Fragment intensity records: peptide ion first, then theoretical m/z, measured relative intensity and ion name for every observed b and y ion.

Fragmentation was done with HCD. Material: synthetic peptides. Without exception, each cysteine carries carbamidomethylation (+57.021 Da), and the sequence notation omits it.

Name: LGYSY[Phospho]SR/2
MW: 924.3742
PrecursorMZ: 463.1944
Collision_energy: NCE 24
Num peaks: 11
171.113 19 b_2
175.119 1 y_1
262.151 4 y_2
334.176 5 b_3
378.142 48 y_5++
406.652 3 y_6++
421.208 1 b_4
505.181 15 y_3
592.213 64 y_4
755.276 49 y_5
812.297 100 y_6

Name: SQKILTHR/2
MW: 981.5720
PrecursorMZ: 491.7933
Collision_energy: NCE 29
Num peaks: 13
175.119 33 y_1
216.098 60 b_2
312.178 9 y_2
344.193 13 b_3
384.248 56 y_6++
413.226 39 y_3
457.277 33 b_4
526.310 89 y_4
570.361 7 b_5
639.394 100 y_5
671.409 3 b_6
767.489 91 y_6
808.468 9 b_7

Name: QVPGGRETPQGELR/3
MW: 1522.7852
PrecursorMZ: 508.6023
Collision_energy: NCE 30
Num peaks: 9
175.119 2 y_1
228.134 4 b_2
288.203 4 y_2
350.193 1 y_6++
474.267 3 y_4
571.799 1 y_10++
600.310 8 y_11++
648.836 100 y_12++
699.378 2 y_6

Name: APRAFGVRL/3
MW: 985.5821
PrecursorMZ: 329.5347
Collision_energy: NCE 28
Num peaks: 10
163.103 1 b_3++
288.203 4 y_2
325.198 5 b_3
387.271 4 y_3
396.235 3 b_4
409.753 12 y_7++
444.293 26 y_4
458.280 100 y_8++
591.361 3 y_5
662.398 5 y_6

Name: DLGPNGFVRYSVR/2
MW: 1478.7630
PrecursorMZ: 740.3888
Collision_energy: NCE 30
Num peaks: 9
175.119 11 y_1
229.118 1 b_2
492.275 2 y_8++
524.283 3 y_4
597.823 3 y_10++
626.333 7 y_11++
682.875 100 y_12++
1206.590 1 b_11
1305.659 4 b_12

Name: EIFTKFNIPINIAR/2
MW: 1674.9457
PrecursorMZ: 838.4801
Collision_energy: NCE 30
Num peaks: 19
175.119 28 y_1
243.134 21 b_2
246.156 6 y_2
390.202 12 b_3
491.250 13 b_4
593.359 24 y_10++
619.345 7 b_5
643.883 16 y_11++
683.420 93 y_6
717.417 30 y_12++
766.413 9 b_6
773.959 9 y_13++
796.504 15 y_7
880.456 9 b_7
910.547 45 y_8
993.540 12 b_8
1057.615 100 y_9
1185.710 23 y_10
1286.758 17 y_11

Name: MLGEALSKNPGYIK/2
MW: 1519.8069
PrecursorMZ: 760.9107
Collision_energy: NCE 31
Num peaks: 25
147.113 44 y_1
245.132 44 b_2
260.197 36 y_2
302.153 28 b_3
423.260 8 y_3
431.196 16 b_4
502.233 28 b_5
545.816 28 y_10++
577.334 76 y_5
610.338 4 y_11++
615.317 16 b_6
631.316 16 b_12++
638.848 100 y_12++
691.377 40 y_6
695.390 36 y_13++
819.472 28 y_7
830.444 4 b_8
906.504 92 y_8
944.487 28 b_9
1019.588 56 y_9
1090.625 44 y_10
1098.561 16 b_11
1219.668 4 y_11
1261.625 20 b_12
1276.690 56 y_12